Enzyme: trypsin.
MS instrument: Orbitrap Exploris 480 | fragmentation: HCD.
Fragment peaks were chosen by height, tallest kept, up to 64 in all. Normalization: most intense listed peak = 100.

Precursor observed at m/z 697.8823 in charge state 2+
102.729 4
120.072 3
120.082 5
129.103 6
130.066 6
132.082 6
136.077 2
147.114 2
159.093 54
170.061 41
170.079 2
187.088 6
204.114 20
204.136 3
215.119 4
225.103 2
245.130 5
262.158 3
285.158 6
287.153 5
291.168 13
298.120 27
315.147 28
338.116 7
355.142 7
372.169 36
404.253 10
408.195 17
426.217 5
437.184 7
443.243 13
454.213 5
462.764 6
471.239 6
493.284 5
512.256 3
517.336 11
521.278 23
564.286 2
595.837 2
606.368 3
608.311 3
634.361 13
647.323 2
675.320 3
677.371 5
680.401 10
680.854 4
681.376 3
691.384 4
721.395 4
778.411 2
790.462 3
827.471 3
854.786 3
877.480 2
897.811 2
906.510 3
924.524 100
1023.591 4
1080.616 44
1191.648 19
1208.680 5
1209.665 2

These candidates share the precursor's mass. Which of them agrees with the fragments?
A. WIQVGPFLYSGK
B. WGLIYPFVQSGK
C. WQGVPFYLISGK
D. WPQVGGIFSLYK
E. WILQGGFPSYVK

Choice C (WQGVPFYLISGK). Per candidate, the matched b and y ions number 5 for A, 4 for B, 15 for C, 3 for D and 2 for E.

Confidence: 0.99
Interpreted peaks: 924.524 (y8); 159.093 (W immonium); 1080.616 (y10); 372.169 (b3); 315.147 (b2); 298.120 (b2-17); 521.278 (int. PFYL); 1191.648 (y11-17); 408.195 (int. PFY); 443.243 (a4); 291.168 (y3); 634.361 (int. PFYLI); 517.336 (y5); 680.401 (y6); 404.253 (y4); 355.142 (b3-17); 471.239 (b4); 285.158 (int. QGV); 462.764 (y8^2); 129.103 (y1-18); 287.153 (a2); 454.213 (b4-17); 120.082 (F immonium); 1208.680 (y11); 245.130 (int. PF); 1023.591 (y9); 721.395 (int. PFYLIS); 204.136 (y2); 906.510 (y8-18); 827.471 (y7); 595.837 (y11-18^2); 147.114 (y1); 136.077 (Y immonium)